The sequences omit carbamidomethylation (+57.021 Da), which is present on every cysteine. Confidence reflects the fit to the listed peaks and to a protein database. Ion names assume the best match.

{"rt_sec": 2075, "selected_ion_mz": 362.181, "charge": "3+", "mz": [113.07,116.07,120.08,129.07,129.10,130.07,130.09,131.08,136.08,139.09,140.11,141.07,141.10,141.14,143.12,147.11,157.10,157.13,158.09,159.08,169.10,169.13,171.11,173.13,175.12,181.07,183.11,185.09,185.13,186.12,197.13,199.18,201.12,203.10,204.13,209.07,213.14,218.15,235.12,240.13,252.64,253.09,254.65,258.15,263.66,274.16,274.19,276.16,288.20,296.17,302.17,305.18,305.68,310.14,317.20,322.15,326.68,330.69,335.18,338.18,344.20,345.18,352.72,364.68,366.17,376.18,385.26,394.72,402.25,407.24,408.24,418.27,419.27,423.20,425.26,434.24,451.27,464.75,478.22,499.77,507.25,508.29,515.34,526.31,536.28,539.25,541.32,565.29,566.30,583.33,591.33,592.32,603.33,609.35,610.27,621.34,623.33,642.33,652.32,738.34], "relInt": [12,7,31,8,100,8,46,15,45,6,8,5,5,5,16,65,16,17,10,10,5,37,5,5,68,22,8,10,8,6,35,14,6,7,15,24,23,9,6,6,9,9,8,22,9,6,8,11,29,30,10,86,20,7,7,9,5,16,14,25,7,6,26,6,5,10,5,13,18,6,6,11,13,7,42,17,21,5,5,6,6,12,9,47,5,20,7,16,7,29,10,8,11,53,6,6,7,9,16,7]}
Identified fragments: {"b2": 129.07, "y1-H2O": 129.10, "y1-NH3": 130.09, "y1": 147.11, "y2-H2O": 258.15, "y2": 276.16, "y6^2": 364.68, "y4": 478.22, "y9^2": 507.25}
Possible sequences:
1) AGLDHLSN(+0.98)EK (confidence 75%)
Measured neutral mass: 1083.521 Da

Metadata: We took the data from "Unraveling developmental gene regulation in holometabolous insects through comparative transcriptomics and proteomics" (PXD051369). The sample derives from Bombyx mori. Recorded for this sample: material: whole animal; time: pupa, day 3 post-pupation; stage: pupa. The digest was prepared with trypsin. Instrument used: Orbitrap Exploris 480. Fragmentation used: HCD.